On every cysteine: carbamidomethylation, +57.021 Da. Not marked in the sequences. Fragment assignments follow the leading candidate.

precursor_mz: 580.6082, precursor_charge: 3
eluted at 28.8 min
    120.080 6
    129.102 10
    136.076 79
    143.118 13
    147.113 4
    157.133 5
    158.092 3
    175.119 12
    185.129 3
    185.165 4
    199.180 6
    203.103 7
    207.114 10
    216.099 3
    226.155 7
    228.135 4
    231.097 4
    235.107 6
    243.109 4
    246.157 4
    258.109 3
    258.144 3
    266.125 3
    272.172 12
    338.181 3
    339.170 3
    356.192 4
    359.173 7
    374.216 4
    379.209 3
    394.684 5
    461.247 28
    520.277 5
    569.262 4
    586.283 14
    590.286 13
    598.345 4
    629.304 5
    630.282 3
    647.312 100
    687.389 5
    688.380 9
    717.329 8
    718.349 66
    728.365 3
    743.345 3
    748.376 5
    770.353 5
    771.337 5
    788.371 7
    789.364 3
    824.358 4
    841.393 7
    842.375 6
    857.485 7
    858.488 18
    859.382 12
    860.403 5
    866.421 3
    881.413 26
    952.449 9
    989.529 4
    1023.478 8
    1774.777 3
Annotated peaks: 136.076 = Imm-Y, 158.092 = y1-NH3, 175.119 = y1, 203.103 = a2, 207.114 = AY-CO internal, 216.099 = SQ internal, 228.135 = NL internal, 231.097 = b2, 235.107 = AY internal, 243.109 = QN internal, 246.157 = y2, 258.109 = EQ internal, 356.192 = QNL internal, 359.173 = NLM internal, 374.216 = y3, 461.247 = y4, 569.262 = b5-NH3, 586.283 = b5, 590.286 = y5, 629.304 = y6-H2O, 630.282 = y6-NH3, 647.312 = y6, 717.329 = b6, 718.349 = y7, 770.353 = b7-H2O, 771.337 = b7-NH3, 788.371 = b7, 841.393 = b8-H2O, 842.375 = b8-NH3, 881.413 = y8, 952.449 = y9, 1023.478 = y10
Candidates:
* TEQNLMAAYAGESQAR (99%)
PTMs: none | Theoretical neutral mass: 1738.7944 Da | Mass error: +4.8 ppm | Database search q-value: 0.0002 | Protein: Rubrerythrin (ANACAC_02855, B0MH93) | Residues: 9-24 | Residues the ladder does not order: T1-E2, Q3-L5

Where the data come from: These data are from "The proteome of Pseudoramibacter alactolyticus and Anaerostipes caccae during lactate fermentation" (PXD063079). Organisms in this study: Anaerostipes caccae and Pseudoramibacter alactolyticus. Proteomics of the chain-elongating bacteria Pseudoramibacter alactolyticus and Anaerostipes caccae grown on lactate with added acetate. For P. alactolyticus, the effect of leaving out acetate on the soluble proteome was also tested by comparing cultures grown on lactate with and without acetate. Digestion: trypsin. Note that the data were acquired on Q Exactive with HCD fragmentation.